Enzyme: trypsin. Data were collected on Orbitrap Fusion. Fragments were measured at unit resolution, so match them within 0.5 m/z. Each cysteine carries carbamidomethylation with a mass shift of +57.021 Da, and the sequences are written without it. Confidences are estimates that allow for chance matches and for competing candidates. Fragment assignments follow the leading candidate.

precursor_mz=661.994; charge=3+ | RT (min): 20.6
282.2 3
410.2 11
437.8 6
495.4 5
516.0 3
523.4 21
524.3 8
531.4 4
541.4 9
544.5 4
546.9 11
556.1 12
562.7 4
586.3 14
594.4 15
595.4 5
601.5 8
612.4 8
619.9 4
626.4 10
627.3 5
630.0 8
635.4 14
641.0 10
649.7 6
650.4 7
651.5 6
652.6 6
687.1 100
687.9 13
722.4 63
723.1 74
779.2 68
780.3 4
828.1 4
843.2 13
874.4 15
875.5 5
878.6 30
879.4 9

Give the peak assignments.
y6 = 531.4 | y9 +PDM = 874.4 | y9 2+ = 437.8 | y10 2+ +R = 516.0 | y11 2+ +G = 544.5 | y13 2+ +GG = 601.5 | y14 2+ +G = 630.0 | y16 2+ +GG = 687.1 | y17 2+ +A = 722.4 | y18 2+ +I = 779.2 | y19 2+ +Q = 843.2 | y20 2+ +A = 878.6 | y20 3+ = 586.3 | b5 = 541.4 | b6 +A = 612.4 | b13 2+ = 556.1 | b3-H2O = 282.2 | b4-H2O = 410.2 | b5-H2O = 523.4 | b6-H2O = 594.4 | b13-H2O 2+ = 546.9 | y9 M+1 = 875.5

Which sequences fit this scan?
EVAQIAGGGGGGRPDMAQAGGK
Assignment confidence: 99%

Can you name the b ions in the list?
b5, b6 and b13.

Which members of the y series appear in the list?
y6, y9, y10, y11, y13, y14, y16, y17, y18, y19 and y20.

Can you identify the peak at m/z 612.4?
The ion observed at m/z 612.4 is b6. It represents the first 6 residues (EVAQIA), charge 1+.

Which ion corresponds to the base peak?
What appears at m/z 687.1 is y16 2+, namely the last 16 residues (GGGGGGRPDMAQAGGK), charge 2+.